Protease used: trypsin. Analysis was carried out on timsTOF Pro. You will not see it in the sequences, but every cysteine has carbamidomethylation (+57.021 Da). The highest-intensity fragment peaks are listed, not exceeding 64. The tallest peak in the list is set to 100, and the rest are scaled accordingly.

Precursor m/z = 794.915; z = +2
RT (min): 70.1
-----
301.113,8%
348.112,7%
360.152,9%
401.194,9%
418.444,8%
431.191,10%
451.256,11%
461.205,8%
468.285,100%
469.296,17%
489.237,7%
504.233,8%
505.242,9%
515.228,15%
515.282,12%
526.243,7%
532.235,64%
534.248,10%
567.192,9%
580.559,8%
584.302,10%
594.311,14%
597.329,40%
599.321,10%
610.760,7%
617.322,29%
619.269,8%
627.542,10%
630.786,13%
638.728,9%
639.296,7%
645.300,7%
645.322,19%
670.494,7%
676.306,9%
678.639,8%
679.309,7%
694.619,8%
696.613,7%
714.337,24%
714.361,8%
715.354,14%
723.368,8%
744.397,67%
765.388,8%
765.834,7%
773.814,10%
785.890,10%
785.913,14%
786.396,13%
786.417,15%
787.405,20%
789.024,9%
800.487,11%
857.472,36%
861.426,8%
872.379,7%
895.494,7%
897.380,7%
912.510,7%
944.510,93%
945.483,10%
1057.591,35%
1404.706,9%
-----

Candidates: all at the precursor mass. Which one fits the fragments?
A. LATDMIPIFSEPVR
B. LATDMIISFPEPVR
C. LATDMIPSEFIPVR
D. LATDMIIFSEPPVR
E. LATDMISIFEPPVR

E fits best.

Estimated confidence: high
Peak labels: 360.152 -> int(DMI), 401.194 -> b4, 451.256 -> y4-NH3, 461.205 -> int(TDMI), 468.285 -> y4, 532.235 -> b5, 597.329 -> y5, 617.322 -> a6, 645.322 -> b6, 714.337 -> b7-H2O, 744.397 -> y6, 785.913 -> prec-H2O++, 786.396 -> prec-NH3++, 786.417 -> prec-H2O++ isotope, 857.472 -> y7, 944.510 -> y8, 1057.591 -> y9, 1404.706 -> y12